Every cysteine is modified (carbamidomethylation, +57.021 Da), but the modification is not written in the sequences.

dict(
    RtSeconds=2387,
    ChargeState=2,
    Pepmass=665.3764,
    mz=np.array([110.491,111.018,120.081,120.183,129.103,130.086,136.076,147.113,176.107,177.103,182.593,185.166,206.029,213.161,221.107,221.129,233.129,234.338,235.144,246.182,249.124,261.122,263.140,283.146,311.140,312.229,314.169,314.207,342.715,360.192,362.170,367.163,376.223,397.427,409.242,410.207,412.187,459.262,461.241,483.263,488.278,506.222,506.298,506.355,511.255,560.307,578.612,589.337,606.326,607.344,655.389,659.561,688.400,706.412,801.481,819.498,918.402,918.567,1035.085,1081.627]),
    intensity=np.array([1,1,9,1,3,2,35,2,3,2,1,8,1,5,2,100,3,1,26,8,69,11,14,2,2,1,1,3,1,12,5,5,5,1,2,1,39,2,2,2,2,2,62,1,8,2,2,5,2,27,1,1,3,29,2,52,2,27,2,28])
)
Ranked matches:
1. TFYVIVTPYVK | 0.99
Modifications: none; Chemical formula: C67H100N12O16; Monoisotopic mass: 1328.7380 Da; Measured neutral mass: 1328.738 Da; Peptide ends: one end was not made by the enzyme; Stretches of unproven order: T1-F2
Assigned peaks: 221.129 a2, 249.124 b2, 506.298 y4, 819.498 y7, 412.187 b3, 136.076 imm(Y), 706.412 y6, 1081.627 y9, 918.567 y8, 607.344 y5, 235.144 int YV-CO, 263.140 int YV, 360.192 int PYV, 261.122 int PY, 120.081 imm(F), 511.255 b4, 185.166 int VI-CO, 246.182 y2, 376.223 int YVI, 213.161 int VI, 589.337 y5-H2O, 362.170 int TPY, 314.207 int IVT, 129.103 y1-H2O, 688.400 y6-H2O, 233.129 int PY-CO, 801.481 y7-H2O, 483.263 a4, 283.146 int FY-CO, 147.113 y1, 461.241 int VTPY, 130.086 y1-NH3, 409.242 y3, 606.326 b5-H2O, 311.140 int FY, 312.229 int VIV, 410.207 int FYV

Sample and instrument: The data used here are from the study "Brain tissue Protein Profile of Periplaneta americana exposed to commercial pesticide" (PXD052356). The sample was taken from Periplaneta americana. Experimental condition: material: brain tissue; treatment: commercial pesticide (Laxman Rekha). The sample was digested using trypsin. Acquisition details: instrument Q Exactive, fragmentation HCD.